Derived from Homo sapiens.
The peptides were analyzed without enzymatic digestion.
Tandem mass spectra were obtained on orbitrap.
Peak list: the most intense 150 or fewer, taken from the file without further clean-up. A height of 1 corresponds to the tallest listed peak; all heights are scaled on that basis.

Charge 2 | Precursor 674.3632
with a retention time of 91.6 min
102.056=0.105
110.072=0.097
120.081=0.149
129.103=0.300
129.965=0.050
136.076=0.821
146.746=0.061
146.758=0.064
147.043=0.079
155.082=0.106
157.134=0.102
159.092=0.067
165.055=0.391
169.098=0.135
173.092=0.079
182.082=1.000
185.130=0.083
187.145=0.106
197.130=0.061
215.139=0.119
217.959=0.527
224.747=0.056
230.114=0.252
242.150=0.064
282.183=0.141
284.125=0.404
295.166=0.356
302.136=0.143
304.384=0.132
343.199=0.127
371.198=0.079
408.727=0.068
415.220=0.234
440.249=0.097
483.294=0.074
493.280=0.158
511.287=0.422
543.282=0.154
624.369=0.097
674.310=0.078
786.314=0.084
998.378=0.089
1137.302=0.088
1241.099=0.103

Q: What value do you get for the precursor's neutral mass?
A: From (m/z − 1.00728) × 2 we get 1346.712 Da.

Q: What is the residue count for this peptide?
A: Length: 13 residues.

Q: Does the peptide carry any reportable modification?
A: No, none.

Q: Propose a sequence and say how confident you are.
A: ATELQPALSAALY
Confidence: 0.99

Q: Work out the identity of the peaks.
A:
- imm. E, 102.056
- imm. Y, 136.076
- b2-H2O+, 155.082
- int. AL-CO, 157.134
- int. PA, 169.098
- b2+, 173.092
- y1+, 182.082
- int. AL, 185.130
- int. SAA, 230.114
- int. LQ, 242.150
- int. PAL, 282.183
- b3-H2O+, 284.125
- y2+, 295.166
- b3+, 302.136
- int. ALSA, 343.199
- b4+, 415.220
- int. PALSA, 440.249
- int. PALSAA, 511.287
- b5+, 543.282

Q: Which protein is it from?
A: Methionine--tRNA ligase, cytoplasmic (MARS1, P56192), residues 89 to 101.